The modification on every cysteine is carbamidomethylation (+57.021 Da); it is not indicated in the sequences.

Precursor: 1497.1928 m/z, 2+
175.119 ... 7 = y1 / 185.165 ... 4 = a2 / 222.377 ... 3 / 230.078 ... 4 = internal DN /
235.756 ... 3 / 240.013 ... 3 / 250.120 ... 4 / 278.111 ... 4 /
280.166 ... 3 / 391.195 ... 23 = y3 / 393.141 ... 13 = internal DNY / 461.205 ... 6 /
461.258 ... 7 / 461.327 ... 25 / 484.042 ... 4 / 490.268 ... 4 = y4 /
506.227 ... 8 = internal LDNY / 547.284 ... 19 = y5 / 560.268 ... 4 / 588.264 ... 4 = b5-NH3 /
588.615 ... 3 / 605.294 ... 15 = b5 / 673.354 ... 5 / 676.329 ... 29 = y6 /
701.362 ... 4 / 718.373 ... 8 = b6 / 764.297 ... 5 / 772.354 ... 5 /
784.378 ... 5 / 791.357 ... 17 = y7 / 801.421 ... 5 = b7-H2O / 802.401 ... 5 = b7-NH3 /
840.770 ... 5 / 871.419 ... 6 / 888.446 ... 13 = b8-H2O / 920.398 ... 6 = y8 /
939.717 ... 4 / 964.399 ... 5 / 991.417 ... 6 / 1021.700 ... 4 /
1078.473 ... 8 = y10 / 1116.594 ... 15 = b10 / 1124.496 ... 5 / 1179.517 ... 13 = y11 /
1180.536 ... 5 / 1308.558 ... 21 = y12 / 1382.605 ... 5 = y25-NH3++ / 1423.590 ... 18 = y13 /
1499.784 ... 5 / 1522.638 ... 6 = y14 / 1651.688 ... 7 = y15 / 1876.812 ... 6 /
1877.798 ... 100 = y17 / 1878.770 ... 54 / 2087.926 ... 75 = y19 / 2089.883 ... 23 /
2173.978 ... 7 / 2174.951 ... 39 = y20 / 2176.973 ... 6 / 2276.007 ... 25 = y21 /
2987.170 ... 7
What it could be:
  VLDNYLTSPLPEEVDETSAEDEGVSQ(deam)R (very strong)
PTMs: deamidation on Q26 | Molecular formula: C126H197N31O53 | From protein: Chloride intracellular channel protein 1 (CLIC1, O00299)

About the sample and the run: This one is from Homo sapiens. Conditions of this sample: strain: U2OS; material: whole cell lysate; method: SILAC (light vs heavy arginine), Q Exactive Top10 DDA. The proteins had been digested by trypsin. Fragmentation type: HCD.